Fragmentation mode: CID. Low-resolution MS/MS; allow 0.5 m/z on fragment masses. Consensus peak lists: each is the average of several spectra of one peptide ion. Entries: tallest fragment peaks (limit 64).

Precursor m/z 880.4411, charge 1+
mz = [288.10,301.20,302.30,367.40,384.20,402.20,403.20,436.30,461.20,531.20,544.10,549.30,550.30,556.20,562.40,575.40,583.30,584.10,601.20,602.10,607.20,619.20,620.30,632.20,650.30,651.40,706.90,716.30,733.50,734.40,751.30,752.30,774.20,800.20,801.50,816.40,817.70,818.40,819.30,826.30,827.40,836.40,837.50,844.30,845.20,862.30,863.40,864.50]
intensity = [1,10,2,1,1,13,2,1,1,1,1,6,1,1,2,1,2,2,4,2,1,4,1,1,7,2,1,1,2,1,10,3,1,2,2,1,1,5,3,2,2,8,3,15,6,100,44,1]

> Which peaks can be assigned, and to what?
301.20: y3 +GPK
402.20: y4 +T
549.30: y5 +F
650.30: y6 +T
751.30: y7 +T
619.20: b6-H2O
862.30: parent-H2O
403.20: y4+i
550.30: y5+i
620.30: b6-H2O+i
651.40: y6+i
752.30: y7+i

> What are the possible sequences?
ETTFTGPK (confident)

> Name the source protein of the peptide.
Ribose import ATP-binding protein RbsA (rbsA, P04983), residues 67 to 74.

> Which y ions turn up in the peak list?
y3, y4, y5, y6 and y7.

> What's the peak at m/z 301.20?
Assignment for m/z 301.20: y3, i.e. the last 3 residues (GPK), charge 1+.